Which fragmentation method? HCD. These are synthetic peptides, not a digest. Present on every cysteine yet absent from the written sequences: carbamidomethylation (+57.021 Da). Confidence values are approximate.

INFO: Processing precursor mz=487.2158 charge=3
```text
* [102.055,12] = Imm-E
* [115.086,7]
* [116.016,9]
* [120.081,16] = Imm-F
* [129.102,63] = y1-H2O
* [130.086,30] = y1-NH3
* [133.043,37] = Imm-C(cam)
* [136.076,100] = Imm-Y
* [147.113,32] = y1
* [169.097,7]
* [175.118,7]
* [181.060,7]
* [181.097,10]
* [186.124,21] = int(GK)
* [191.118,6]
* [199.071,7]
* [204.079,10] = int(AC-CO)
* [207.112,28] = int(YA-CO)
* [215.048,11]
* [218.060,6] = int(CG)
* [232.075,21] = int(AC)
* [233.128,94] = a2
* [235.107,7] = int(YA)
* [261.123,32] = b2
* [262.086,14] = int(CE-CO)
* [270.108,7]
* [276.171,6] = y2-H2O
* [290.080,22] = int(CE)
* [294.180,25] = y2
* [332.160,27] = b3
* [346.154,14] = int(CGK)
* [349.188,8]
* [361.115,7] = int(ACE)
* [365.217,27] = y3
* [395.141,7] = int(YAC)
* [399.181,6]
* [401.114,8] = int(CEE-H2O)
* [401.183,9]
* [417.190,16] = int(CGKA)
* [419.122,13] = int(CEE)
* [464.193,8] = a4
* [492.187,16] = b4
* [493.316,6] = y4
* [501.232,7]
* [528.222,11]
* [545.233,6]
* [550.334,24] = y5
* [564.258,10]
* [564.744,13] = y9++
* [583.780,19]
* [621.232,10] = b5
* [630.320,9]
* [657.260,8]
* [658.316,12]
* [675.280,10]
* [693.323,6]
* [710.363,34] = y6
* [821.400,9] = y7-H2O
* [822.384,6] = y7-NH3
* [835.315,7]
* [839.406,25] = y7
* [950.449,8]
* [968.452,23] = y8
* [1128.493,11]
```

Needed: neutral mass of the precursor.
First m/z − 1.00728, then × 3: 1458.626 Da.

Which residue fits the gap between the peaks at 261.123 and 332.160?
gap=71.037; residue=alanine (A); residue mass=71.037

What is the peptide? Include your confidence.
PYACEECGKAFK (99%)

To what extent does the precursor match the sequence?
The error is -1.1 ppm, given a calculated m/z of 487.2163.

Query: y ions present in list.
y1, y2, y3, y4, y5, y6, y7, y8 and y9.